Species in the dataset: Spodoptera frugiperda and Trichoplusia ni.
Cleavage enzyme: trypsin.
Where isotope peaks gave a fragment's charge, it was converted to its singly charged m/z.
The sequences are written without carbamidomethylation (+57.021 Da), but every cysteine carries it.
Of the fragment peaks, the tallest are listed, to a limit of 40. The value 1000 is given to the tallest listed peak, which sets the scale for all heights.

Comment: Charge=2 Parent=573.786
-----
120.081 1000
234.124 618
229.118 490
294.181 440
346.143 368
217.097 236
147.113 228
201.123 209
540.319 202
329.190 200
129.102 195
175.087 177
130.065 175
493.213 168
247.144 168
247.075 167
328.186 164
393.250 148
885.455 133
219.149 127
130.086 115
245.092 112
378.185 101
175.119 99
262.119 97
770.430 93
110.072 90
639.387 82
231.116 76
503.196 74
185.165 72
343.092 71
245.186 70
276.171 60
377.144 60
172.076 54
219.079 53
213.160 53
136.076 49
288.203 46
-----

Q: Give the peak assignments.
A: 147.113 (y1 +K) | 294.181 (y2 +F) | 393.250 (y3 +V) | 540.319 (y4 +F) | 639.387 (y5 +V) | 770.430 (y6 +M) | 885.455 (y7 +D) | 262.119 (b2 +NF) | 377.144 (b3 +D) | 129.102 (y1-H2O) | 130.086 (y1-NH3) | 276.171 (y2-H2O) | 245.092 (b2-NH3) | 234.124 (a2) | 219.079 (internal DM-CO) | 219.149 (internal VF-CO) | 231.116 (internal MV) | 247.075 (internal DM) | 247.144 (internal VF) | 346.143 (internal DMV) | 378.185 (internal MVF) | 493.213 (internal FDMV) | 120.081 (immonium F)

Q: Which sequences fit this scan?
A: {"NFDMVFVFK": "very strong"}

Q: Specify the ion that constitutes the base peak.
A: That's immonium F at m/z 120.081, in other words the immonium ion of phenylalanine.

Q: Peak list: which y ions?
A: y1, y2, y3, y4, y5, y6 and y7.